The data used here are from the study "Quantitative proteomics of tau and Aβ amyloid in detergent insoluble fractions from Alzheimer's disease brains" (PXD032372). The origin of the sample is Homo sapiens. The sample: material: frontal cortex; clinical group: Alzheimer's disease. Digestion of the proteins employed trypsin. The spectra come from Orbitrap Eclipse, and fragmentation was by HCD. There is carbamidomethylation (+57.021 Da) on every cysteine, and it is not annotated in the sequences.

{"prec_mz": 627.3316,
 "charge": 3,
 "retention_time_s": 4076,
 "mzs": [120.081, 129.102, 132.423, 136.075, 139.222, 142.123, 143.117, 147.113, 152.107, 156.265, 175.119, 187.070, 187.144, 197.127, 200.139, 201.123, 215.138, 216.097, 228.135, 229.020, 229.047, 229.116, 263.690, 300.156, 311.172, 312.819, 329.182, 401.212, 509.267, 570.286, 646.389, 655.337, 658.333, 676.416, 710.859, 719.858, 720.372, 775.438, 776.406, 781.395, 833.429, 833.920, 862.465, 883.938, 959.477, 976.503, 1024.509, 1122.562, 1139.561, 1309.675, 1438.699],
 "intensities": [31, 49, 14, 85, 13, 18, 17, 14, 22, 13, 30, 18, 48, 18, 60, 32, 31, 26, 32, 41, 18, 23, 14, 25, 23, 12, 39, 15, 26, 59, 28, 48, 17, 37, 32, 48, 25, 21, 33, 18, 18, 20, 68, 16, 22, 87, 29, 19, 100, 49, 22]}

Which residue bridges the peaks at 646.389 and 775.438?
The peaks are 129.049 apart, matching glutamate (E) with residue mass 129.043.

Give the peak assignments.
{"y1": 175.119, "y5": 646.389, "y6": 775.438, "y7": 862.465, "y8": 976.503, "y9": 1139.561, "y9 2+": 570.286, "y11": 1309.675, "y11 2+": 655.337, "y12": 1438.699, "y12 2+": 719.858, "y13 2+": 776.406, "y14 2+": 833.429, "y15 2+": 883.938, "b2": 215.138, "b3": 329.182, "y3-NH3 2+": 200.139, "y8-NH3": 959.477, "y9-NH3": 1122.562, "y12-H2O 2+": 710.859, "b2-H2O": 197.127, "b3-H2O": 311.172, "a2": 187.144, "int EG": 187.070, "int TN": 216.097, "int NL": 228.135, "int LEG": 300.156, "immonium Y": 136.075}

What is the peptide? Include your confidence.
LTNLEGIYNSETEKLR - 99%

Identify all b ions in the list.
b2 and b3.